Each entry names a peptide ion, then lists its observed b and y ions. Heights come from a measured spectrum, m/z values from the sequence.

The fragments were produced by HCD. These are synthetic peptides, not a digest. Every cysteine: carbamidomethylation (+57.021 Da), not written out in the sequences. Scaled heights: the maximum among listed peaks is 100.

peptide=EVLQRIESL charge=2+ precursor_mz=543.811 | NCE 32
'132.102','25' <y1>
'219.134','39' <y2>
'229.118','22' <b2>
'342.202','2' <b3>
'429.756','3' <y7^2>
'617.362','29' <y5>
'626.362','9' <b5>
'739.446','7' <b6>
'745.420','58' <y6>
'858.504','100' <y7>
'868.489','22' <b7>
'955.521','6' <b8>
'957.573','4' <y8>

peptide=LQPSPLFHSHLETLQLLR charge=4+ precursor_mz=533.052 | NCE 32
'175.119','20' <y1>
'242.150','82' <b2>
'288.203','12' <y2>
'401.287','26' <y3>
'529.346','44' <y4>
'536.307','2' <y13^3>
'561.835','11' <y9^2>
'568.658','65' <y14^3>
'597.669','11' <y15^3>
'605.351','12' <y10^2>
'630.019','11' <y16^3>
'642.430','16' <y5>
'673.881','33' <y11^2>
'743.477','36' <y6>
'747.415','48' <y12^2>
'803.957','21' <y13^2>
'852.483','100' <y14^2>
'872.520','34' <y7>
'895.999','36' <y15^2>
'985.604','19' <y8>
'1122.663','14' <y9>
'1209.695','17' <y10>
'1346.754','6' <y11>

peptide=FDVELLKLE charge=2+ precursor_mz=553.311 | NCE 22
'148.060','60' <y1>
'261.145','51' <y2>
'263.103','100' <b2>
'362.171','39' <b3>
'389.239','51' <y3>
'422.263','27' <y7^2>
'491.214','34' <b4>
'502.324','48' <y4>
'604.298','34' <b5>
'615.408','62' <y5>
'717.382','33' <b6>
'744.450','92' <y6>
'843.519','76' <y7>
'958.561','52' <b8>

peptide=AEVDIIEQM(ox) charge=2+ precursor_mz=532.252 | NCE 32
'166.053','100' <y1>
'201.087','60' <b2>
'294.112','27' <y2>
'300.155','10' <b3>
'415.182','33' <b4>
'423.154','6' <y3>
'528.266','20' <b5>
'536.238','13' <y4>
'641.350','4' <b6>

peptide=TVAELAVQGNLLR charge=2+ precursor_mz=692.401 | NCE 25
'175.119','12' <y1>
'201.123','40' <b2>
'272.160','20' <b3>
'288.203','11' <y2>
'401.203','33' <b4>
'401.287','6' <y3>
'435.761','1' <y8^2>
'492.303','6' <y9^2>
'514.287','17' <b5>
'515.330','9' <y4>
'556.825','3' <y10^2>
'572.352','63' <y5>
'585.324','25' <b6>
'592.343','13' <y11^2>
'684.393','19' <b7>
'700.410','80' <y6>
'799.478','79' <y7>
'812.451','5' <b8>
'869.473','2' <b9>
'870.516','100' <y8>
'983.600','44' <y9>
'1096.600','5' <b11>
'1112.642','22' <y10>
'1183.679','49' <y11>
'1209.684','2' <b12>

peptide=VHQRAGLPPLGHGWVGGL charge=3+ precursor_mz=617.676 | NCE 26
'132.102','32' <y1>
'189.123','43' <y2>
'237.135','26' <b2>
'246.145','28' <y3>
'345.213','18' <y4>
'381.722','55' <b7^2>
'430.248','42' <b8^2>
'545.296','65' <y11^2>
'660.868','29' <b13^2>
'753.907','40' <b14^2>
'762.437','100' <b7>
'782.394','17' <y8>
'803.442','58' <b15^2>
'807.947','31' <y16^2>
'831.952','43' <b16^2>
'860.463','51' <b17^2>
'992.531','34' <y10>
'1089.584','23' <y11>